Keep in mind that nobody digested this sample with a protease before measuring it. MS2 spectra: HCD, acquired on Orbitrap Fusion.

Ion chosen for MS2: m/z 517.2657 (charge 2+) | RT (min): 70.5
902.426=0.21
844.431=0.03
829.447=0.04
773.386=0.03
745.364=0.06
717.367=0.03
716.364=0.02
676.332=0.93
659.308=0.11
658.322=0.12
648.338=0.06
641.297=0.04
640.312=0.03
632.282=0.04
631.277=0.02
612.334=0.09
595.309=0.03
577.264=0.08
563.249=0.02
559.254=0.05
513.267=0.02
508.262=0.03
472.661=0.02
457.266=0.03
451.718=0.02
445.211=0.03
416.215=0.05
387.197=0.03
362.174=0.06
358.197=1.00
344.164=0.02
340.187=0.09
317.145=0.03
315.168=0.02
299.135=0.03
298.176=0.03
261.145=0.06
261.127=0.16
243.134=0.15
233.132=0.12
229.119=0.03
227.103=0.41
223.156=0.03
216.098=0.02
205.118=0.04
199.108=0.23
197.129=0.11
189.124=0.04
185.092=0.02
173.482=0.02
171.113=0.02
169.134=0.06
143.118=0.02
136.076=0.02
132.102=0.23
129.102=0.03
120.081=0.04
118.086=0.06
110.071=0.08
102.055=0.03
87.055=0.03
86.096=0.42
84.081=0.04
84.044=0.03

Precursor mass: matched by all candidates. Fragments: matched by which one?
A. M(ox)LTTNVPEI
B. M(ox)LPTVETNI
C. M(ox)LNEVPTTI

M(ox)LTTNVPEI (A).

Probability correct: 99%
Fragment assignments:
84.044: E-H2O immonium
86.096: L/I immonium
87.055: N immonium
102.055: E immonium
132.102: y1
197.129: b2-CH4SO
199.108: int(PE-CO)
216.098: int(TN)
227.103: int(PE)
233.132: a2
243.134: y2-H2O
261.127: b2
261.145: y2
298.176: b3-CH4SO
299.135: int(TTN-H2O)
315.168: int(TNV)
317.145: int(TTN)
340.187: y3-H2O
344.164: b3-H2O
358.197: y3
362.174: b3
416.215: int(TTNV)
445.211: b4-H2O
457.266: y4
508.262: p-H2O 2+
513.267: b5-CH4SO
559.254: b5-H2O
577.264: b5
612.334: b6-CH4SO
648.338: a6
658.322: b6-H2O
659.308: b6-NH3
676.332: b6
773.386: b7
902.426: b8